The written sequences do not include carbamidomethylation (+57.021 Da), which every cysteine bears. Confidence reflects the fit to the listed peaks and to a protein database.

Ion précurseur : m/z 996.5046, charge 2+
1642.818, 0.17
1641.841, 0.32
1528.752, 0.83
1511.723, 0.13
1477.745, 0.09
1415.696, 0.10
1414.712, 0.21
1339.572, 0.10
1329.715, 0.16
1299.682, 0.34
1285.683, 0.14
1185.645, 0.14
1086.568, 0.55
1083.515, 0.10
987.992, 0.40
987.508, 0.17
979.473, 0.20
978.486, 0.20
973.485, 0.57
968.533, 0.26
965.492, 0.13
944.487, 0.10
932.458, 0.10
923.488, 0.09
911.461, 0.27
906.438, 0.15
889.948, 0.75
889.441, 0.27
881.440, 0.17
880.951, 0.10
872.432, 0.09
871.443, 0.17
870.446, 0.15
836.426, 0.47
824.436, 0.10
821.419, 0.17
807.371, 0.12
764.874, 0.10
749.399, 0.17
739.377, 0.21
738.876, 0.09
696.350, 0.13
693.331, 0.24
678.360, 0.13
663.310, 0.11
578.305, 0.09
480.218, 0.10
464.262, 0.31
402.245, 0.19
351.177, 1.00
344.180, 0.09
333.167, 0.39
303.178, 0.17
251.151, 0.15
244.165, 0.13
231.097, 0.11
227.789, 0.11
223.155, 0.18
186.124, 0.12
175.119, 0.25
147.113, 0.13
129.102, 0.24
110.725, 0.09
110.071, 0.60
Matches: {"NVHINDNVLHSAFEVGAR": "almost certain, 99%"}
PTMs: none
Calculated mass: 1990.9973 Da
Error: -1.3 ppm
Explained intensity: 69%
Bonds covered: 14 of 17
From protein: GDP-L-fucose synthase (Gfus, P23591)
Residues: 90-107
Protein's organism: Mus musculus
Order taken from the database: N1-V2, F13-E14, G16-A17
Peak annotations: y1 at 175.119; y3 at 303.178; y4 at 402.245; y6 at 678.360; y7 at 749.399; y8 at 836.426; y9 at 973.485; y10 at 1086.568; y11 at 1185.645; y12 at 1299.682; y13 at 1414.712; y14 at 1528.752; y14^2 at 764.874; y15 at 1641.841; y15^2 at 821.419; y16^2 at 889.948; b3 at 351.177; b4 at 464.262; b5 at 578.305; b6 at 693.331; b7 at 807.371; b8 at 906.438; y14-NH3 at 1511.723; y16-H2O^2 at 880.951; y16-NH3^2 at 881.440; b3-H2O at 333.167; a2 at 186.124; parent-H2O^2 at 987.508; parent-NH3^2 at 987.992; internal HI-CO at 223.155; internal HI at 251.151; internal HIND at 480.218; imm(H) at 110.071

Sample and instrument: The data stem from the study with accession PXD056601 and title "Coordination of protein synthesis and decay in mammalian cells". The sample derives from Mus musculus. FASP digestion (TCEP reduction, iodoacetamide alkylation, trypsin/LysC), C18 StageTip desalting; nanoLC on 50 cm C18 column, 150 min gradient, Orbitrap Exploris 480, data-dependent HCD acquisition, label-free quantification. The digest was prepared with trypsin. These are HCD spectra acquired on Orbitrap Exploris 480.